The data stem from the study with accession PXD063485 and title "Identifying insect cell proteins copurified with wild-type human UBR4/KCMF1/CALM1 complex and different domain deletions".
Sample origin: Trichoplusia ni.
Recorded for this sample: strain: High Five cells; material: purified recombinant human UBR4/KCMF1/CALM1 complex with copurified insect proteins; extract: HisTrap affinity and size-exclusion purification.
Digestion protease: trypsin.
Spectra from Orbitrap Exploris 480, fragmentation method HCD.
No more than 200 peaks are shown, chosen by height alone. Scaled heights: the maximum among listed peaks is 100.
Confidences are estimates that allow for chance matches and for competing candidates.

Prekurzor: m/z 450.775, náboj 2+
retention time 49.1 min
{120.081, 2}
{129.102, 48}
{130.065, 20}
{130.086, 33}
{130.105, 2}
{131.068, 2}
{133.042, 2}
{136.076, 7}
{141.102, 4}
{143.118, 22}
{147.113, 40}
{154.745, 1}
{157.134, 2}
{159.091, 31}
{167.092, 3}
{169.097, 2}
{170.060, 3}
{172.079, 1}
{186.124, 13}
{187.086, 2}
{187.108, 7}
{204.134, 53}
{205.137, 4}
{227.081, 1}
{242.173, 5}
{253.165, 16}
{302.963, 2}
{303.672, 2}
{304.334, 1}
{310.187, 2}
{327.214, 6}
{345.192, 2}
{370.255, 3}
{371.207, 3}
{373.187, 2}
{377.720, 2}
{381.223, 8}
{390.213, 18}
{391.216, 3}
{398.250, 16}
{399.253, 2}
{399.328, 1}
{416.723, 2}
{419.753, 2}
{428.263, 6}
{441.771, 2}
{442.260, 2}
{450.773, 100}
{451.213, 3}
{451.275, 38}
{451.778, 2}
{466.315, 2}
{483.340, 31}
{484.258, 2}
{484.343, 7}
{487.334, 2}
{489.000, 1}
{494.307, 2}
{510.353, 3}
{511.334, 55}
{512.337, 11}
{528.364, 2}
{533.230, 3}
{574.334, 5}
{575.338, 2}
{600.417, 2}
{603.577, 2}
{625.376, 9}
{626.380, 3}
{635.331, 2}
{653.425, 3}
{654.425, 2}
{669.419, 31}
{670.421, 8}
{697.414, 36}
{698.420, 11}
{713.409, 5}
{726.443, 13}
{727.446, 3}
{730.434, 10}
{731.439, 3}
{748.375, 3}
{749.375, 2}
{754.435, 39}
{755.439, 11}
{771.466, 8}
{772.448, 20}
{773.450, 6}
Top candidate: [Carbamidomethyl]-LRAIWGK 90%
Modifications: carbamidomethylation on the N-terminus
Calculated monoisotopic mass: 899.5341 Da
Intensity explained: 81%
Source protein: Large ribosomal subunit protein eL33 (LOC113493012, A0A7E5VE68)
Protein positions: 116-122
Measured neutral mass: 899.535 Da
Fragment annotation: y1-H2O = 129.10, y1-NH3 = 130.09, y1-H2O 13C = 130.11, a1 = 143.12, y1 = 147.11, imm(W) = 159.09, y2-H2O = 186.12, y2-NH3 = 187.11, y2 = 204.13, y2 13C = 205.14, b2-NH3 = 310.19, b2 = 327.21, a3 = 370.26, internal AIW = 371.21, y3-NH3 = 373.19, b6^2 = 377.72, b3-NH3 = 381.22, y3 = 390.21, y3 13C = 391.22, b3 = 398.25, b3 13C = 399.25, precursor-H2O^2 = 441.77, precursor-NH3^2 = 442.26, precursor^2 = 450.77, precursor^2 13C = 451.28, precursor^2 13C2 = 451.78, a4 = 483.34, a4 13C = 484.34, b4-NH3 = 494.31, b4 = 511.33, b4 13C = 512.34, y5 = 574.33, y5 13C = 575.34, a5 = 669.42, a5 13C = 670.42, b5 = 697.41, b5 13C = 698.42, y6-NH3 = 713.41, a6 = 726.44, a6 13C = 727.45, y6 = 730.43, y6 13C = 731.44, b6 = 754.44, b6 13C = 755.44